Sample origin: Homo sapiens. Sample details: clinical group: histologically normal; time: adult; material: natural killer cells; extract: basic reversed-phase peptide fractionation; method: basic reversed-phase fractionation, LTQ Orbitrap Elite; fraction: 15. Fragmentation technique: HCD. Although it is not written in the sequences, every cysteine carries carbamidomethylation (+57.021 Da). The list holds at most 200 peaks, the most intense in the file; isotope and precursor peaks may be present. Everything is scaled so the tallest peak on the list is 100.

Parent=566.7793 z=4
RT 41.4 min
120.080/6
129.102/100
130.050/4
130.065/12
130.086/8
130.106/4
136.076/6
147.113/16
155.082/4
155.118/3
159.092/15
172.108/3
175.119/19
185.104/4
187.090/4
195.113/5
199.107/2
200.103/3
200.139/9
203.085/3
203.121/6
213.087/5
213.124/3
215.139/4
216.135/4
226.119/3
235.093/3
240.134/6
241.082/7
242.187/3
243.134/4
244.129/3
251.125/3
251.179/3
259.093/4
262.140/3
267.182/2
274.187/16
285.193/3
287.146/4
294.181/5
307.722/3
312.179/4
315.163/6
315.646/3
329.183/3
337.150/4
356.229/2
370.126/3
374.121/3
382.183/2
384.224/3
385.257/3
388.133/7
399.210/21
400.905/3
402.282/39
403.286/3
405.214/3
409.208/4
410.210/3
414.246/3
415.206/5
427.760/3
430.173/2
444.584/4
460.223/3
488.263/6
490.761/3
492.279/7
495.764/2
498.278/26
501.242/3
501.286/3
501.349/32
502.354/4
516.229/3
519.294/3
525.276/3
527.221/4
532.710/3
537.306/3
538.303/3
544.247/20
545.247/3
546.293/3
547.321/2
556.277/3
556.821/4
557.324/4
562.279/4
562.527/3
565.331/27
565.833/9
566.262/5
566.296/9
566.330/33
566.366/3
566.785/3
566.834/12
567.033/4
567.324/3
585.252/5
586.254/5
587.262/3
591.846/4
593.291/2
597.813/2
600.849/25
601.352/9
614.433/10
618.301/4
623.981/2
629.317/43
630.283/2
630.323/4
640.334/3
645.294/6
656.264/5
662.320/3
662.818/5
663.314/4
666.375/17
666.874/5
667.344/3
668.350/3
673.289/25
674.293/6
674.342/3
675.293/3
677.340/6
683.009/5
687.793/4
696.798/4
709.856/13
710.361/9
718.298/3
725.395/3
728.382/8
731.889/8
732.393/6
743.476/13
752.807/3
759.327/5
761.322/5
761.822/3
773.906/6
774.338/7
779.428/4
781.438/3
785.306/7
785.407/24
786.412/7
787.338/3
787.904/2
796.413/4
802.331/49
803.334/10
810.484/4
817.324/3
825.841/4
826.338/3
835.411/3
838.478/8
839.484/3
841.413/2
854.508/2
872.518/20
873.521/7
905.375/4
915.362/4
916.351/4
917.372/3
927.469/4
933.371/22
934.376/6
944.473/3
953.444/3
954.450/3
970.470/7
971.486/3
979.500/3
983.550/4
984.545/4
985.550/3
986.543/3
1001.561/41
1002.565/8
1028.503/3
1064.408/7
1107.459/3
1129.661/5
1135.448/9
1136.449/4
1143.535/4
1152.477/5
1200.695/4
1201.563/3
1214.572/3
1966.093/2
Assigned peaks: 175.119 [y1] | 200.139 [internal-AK] | 203.085 [internal-MA] | 215.139 [internal-EL-CO] | 241.082 [internal-EE-H2O] | 243.134 [internal-EL] | 251.179 [y4++] | 259.093 [internal-EE] | 274.187 [y2] | 287.146 [b2] | 307.722 [y5++] | 329.183 [internal-AKE] | 337.150 [b5++] | 370.126 [internal-EEE-H2O] | 385.257 [y3-NH3] | 388.133 [internal-EEE] | 400.905 [y10+++] | 402.282 [y3] | 403.286 [y3 isotope] | 415.206 [b3] | 427.760 [y7-H2O++] | 444.584 [y11+++] | 460.223 [internal-MAKE] | 488.263 [y12+++] | 492.279 [y8-H2O++] | 501.286 [y8++] | 501.349 [y4] | 502.354 [y4 isotope] | 516.229 [internal-KEEE] | 527.221 [b4-NH3] | 532.710 [b8++] | 544.247 [b4] | 545.247 [b4 isotope] | 556.821 [y9-NH3++] | 557.324 [y9-NH3++ isotope] | 562.279 [parent-H2O++++] | 562.527 [parent-NH3++++] | 566.785 [parent++++] | 567.033 [parent++++ isotope] | 591.846 [y10-H2O++] | 600.849 [y10++] | 601.352 [y10++ isotope] | 614.433 [y5] | 645.294 [a5] | 656.264 [b5-NH3] | 666.375 [y11++] | 666.874 [y11++ isotope] | 673.289 [b5] | 674.293 [b5 isotope] | 675.293 [b5 2nd isotope] | 687.793 [b11-H2O++] | 696.798 [b11++] | 731.889 [y12++] | 732.393 [y12++ isotope] | 743.476 [y6] | 752.807 [b12-NH3++] | 761.322 [b12++] | 761.822 [b12++ isotope] | 774.338 [a6] | 785.306 [b6-NH3] | 787.904 [y13-NH3++] | 796.413 [y13++] | 802.331 [b6] | 803.334 [b6 isotope] | 817.324 [b13-NH3++] | 825.841 [b13++] | 826.338 [b13++ isotope] | 854.508 [y7-H2O] | 872.518 [y7] | 873.521 [y7 isotope] | 905.375 [a7] | 915.362 [b7-H2O] | 916.351 [b7-NH3] | 933.371 [b7] | 934.376 [b7 isotope] | 983.550 [y8-H2O] | 984.545 [y8-H2O isotope] | 985.550 [y8-H2O 2nd isotope] | 1001.561 [y8] | 1002.565 [y8 isotope] | 1064.408 [b8] | 1107.459 [a9] | 1129.661 [y9] | 1135.448 [b9] | 1136.449 [b9 isotope] | 1200.695 [y10]
Possible peptides:
1) (+43.01)-SRQEEEMMAKEEELVKVR	0.99
Mods: carbamylation on the N-terminus; Theoretical neutral mass: 2263.0937 Da; Precursor mass error: -2.5 ppm; Share of listed intensity explained: 48%; Measured neutral mass: 2263.088 Da